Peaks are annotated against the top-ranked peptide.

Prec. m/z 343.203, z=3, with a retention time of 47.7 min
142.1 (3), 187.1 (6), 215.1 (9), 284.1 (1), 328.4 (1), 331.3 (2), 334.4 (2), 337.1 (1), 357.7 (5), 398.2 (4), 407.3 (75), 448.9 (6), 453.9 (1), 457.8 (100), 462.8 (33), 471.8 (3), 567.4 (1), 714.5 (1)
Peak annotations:
y4	567.4
y5	714.5
y5²⁺	357.7
y6²⁺	407.3
y7²⁺	457.8
b2	215.1
y6-H2O²⁺	398.2
y7-H2O²⁺	448.9
a2	187.1
Ranked matches:
1. ITVFTYKR (almost certain, 99%)
Formula: C49H78N12O12
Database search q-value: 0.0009
Protein match: Large ribosomal subunit protein bL21 (rplU, A6QHI9)

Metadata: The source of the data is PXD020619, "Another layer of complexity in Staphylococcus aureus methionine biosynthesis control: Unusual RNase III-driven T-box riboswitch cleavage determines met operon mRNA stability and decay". The biological material was derived from Staphylococcus aureus subsp. aureus str. Newman. The protease used was trypsin. Ion dissociation was performed by CID. Fragments were measured at unit resolution, so match them within 0.5 m/z.